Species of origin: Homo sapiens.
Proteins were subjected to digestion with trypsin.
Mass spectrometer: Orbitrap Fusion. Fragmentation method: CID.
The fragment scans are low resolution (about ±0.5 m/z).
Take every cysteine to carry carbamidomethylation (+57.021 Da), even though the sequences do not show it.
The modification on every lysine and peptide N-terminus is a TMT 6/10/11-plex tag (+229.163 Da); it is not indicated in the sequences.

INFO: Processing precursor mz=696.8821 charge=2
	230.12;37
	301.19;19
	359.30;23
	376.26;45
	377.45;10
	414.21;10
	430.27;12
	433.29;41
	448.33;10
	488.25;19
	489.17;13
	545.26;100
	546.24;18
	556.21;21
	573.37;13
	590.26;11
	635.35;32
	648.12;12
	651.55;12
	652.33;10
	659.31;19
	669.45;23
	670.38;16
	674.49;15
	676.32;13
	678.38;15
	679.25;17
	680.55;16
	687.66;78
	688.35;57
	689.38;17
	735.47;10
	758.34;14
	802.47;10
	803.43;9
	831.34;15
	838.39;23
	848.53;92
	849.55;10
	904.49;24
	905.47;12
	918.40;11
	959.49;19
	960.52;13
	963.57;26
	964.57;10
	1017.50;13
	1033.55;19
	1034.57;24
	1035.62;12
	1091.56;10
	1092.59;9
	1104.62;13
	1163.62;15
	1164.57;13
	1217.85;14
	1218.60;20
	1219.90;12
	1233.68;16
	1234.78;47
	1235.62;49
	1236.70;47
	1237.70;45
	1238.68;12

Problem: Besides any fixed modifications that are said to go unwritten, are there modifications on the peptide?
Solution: Negative.

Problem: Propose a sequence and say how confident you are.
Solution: AEDNVCVK - 0.99

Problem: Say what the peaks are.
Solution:
| m/z | ion |
|---|---|
| 301.19 | b1 |
| 376.26 | y1 |
| 377.45 | y1 13C |
| 430.27 | b2 |
| 545.26 | b3 |
| 546.24 | b3 13C |
| 635.35 | y3 |
| 659.31 | b4 |
| 687.66 | p-H2O++ |
| 758.34 | b5 |
| 848.53 | y5 |
| 849.55 | y5 13C |
| 918.40 | b6 |
| 963.57 | y6 |
| 964.57 | y6 13C |
| 1017.50 | b7 |
| 1092.59 | y7 |

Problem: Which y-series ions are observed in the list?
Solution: y1, y3, y5, y6 and y7.

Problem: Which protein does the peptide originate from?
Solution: Proliferation marker protein Ki-67 (MKI67, P46013), residues 3236 to 3243.